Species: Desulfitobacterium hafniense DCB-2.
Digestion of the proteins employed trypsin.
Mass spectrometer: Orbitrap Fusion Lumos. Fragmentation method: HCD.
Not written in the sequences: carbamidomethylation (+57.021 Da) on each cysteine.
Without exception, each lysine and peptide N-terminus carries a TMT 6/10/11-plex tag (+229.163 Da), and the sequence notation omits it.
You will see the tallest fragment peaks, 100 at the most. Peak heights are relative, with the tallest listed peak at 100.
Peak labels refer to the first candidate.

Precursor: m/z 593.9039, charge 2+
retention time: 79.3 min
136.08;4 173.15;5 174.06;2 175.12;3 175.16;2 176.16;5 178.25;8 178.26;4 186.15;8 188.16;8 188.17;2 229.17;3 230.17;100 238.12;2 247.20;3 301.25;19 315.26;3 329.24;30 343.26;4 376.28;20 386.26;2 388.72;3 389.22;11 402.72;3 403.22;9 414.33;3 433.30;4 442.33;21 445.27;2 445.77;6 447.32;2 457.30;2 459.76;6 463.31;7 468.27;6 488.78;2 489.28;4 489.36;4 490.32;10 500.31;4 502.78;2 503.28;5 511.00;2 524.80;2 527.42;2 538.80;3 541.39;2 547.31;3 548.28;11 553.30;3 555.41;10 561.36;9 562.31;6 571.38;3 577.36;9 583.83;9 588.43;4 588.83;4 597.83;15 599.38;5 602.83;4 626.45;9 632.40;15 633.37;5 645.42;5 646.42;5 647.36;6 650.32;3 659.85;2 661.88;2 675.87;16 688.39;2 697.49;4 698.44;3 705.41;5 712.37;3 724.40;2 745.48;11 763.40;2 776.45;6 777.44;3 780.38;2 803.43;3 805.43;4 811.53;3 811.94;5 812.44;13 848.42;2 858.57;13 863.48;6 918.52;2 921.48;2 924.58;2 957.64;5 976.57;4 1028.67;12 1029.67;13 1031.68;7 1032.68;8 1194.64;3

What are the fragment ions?
y1 +K = 376.28; y2 +G = 433.30; y3 +G = 490.32; y4 +A = 561.36; y5 +A = 632.40; y6 +L = 745.48; y7 +I = 858.57; b1 +V = 329.24; b2 +I = 442.33; b3 +L = 555.41; b4 +A = 626.45; b5 +A = 697.49; b7 +GG = 811.53; a1 = 301.25; a2 = 414.33; a3 = 527.42; whole tag = 230.17

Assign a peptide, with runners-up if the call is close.
VILAAGGK [almost certain]